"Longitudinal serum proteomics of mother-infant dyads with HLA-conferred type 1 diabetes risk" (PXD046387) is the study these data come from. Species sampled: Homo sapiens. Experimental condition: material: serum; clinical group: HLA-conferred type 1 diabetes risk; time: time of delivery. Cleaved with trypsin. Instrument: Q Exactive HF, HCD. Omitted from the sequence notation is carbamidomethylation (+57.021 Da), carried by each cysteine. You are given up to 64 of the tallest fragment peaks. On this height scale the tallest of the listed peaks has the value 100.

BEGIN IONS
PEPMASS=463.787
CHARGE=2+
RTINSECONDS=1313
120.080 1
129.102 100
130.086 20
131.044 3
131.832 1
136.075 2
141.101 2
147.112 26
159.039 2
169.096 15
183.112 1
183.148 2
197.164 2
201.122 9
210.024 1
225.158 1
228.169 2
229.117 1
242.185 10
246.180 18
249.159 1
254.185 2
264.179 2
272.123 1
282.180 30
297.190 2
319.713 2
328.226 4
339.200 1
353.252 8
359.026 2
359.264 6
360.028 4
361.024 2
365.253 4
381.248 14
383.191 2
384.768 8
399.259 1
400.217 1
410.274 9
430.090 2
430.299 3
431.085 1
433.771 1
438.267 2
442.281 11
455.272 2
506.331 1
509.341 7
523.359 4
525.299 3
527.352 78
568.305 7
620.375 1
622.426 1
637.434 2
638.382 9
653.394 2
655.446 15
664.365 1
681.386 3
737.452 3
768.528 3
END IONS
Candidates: {"(carb)-DLKPAIVK": "strong"}
PTMs: carbamylation on the N-terminus
Matched intensity: 80%
Bond coverage: 7 of 7
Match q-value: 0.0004
Order not fixed by the main ion series: none
Identified fragments: y1-H2O = 129.102, y1-NH3 = 130.086, a1 = 131.044, internal-PA-CO = 141.101, y1 = 147.112, b1 = 159.039, internal-PA = 169.096, y2-H2O = 228.169, internal-LK = 242.185, y2 = 246.180, y5^2 = 264.179, b2 = 272.123, internal-PAI = 282.180, internal-KPA = 297.190, y6-NH3^2 = 319.713, y6^2 = 328.226, y3 = 359.264, internal-PAIV = 381.248, b3-NH3 = 383.191, y7^2 = 384.768, b3 = 400.217, internal-LKPA = 410.274, y4 = 430.299, precursor-NH3^2 = 455.272, y5 = 527.352, b5 = 568.305, a6 = 653.394, y6 = 655.446, b6-NH3 = 664.365, b6 = 681.386, y7 = 768.528